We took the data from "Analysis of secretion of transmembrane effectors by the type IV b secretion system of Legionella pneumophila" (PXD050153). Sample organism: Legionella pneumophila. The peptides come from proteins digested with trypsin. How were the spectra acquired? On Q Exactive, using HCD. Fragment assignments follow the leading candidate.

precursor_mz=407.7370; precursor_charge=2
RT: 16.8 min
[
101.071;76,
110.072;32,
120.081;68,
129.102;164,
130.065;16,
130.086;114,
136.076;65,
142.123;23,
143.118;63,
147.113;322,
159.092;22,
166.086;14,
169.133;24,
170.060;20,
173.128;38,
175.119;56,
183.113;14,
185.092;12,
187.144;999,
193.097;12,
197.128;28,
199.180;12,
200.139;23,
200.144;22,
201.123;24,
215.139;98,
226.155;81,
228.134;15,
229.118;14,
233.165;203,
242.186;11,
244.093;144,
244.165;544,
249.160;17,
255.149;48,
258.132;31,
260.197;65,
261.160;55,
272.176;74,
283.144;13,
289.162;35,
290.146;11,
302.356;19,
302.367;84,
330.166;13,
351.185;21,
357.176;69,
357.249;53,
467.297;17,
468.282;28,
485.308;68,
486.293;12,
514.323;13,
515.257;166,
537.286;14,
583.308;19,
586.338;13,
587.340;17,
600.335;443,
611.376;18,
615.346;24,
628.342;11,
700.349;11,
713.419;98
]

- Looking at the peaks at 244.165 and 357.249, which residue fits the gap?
  Observed difference: 113.084. Matching residue: leucine or isoleucine (L/I). Residue mass: 113.084.

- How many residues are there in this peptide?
  Number of residues: 7.

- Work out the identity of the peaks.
  187.144 -> a2+; 244.165 -> y2+; 600.335 -> y5+; 147.113 -> y1+; 129.102 -> y1-H2O+; 244.093 -> internal-DQ; 130.086 -> y1-NH3+; 713.419 -> y6+; 215.139 -> b2+; 226.155 -> y2-H2O+; 101.071 -> Q immonium; 357.176 -> internal-LDQ; 485.308 -> y4+; 357.249 -> y3+; 468.282 -> y4-NH3+; 197.128 -> b2-H2O+; 201.123 -> internal-LD-CO; 583.308 -> y5-NH3+; 467.297 -> y4-H2O+; 229.118 -> internal-LD; 330.166 -> b3+

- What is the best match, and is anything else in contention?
  TLDQLPK
Confidence: secure